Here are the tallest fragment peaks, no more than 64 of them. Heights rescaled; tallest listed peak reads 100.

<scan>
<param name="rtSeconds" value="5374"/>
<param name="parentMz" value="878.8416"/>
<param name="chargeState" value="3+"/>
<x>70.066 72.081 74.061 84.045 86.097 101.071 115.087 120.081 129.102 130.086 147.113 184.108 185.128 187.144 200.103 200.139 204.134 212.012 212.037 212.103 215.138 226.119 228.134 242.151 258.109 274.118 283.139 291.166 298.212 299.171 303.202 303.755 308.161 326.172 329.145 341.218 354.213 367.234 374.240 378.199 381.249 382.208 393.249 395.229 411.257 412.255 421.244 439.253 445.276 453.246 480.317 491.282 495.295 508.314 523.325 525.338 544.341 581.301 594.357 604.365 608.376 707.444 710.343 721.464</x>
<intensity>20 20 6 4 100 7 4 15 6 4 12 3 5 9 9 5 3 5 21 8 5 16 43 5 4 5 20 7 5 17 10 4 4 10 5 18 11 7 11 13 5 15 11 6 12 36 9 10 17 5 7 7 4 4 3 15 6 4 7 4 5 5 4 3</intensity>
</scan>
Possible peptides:
#1 INIAILTVPQGVAQEITDTLVAAGVK	0.90
PTMs: none
Formula: C118H204N30O37
Theoretical neutral mass: 2633.5004 Da
Mass error: +1.0 ppm
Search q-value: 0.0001
Protein match: Redox-sensing transcriptional repressor Rex (rex, A0A3F3GZ95)
Location: 146-171
Species: Fructobacillus tropaeoli
Measured neutral mass: 2633.503 Da
Annotation:
* 86.097 = imm L/I
* 228.134 = b(2)
* 412.255 = b(4)
* 70.066 = imm P
* 283.139 = int PQG
* 72.081 = imm V
* 341.218 = b(3)
* 299.171 = int NIA
* 445.276 = y(5)
* 226.119 = int PQ
* 382.208 = int VPQG
* 525.338 = b(5)
* 411.257 = int LTVP
* 147.113 = y(1)
* 374.240 = y(4)
* 303.202 = y(3)
* 187.144 = int LT-CO
* 200.103 = int AQ
* 101.071 = imm Q
* 129.102 = y(1)-H2O
* 74.061 = y(1)^2+
* 395.229 = b(4)-NH3
* 544.341 = y(6)
* 298.212 = int IAI
* 215.138 = int LT
* 185.128 = int IA
* 453.246 = int PQGVA
* 200.139 = a(2)
* 329.145 = int AQE
* 242.151 = int VAA
* 581.301 = int PQGVAQ
* 130.086 = y(1)-NH3
* 84.045 = imm E-H2O
* 508.314 = b(5)-NH3
* 258.109 = int QE
* 721.464 = b(7)-H2O

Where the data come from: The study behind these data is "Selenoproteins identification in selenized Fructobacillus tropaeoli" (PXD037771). The sample under study is from Fructobacillus tropaeoli. Proteins were cut into peptides with trypsin. Fragment spectra were generated by HCD and measured on Q Exactive HF.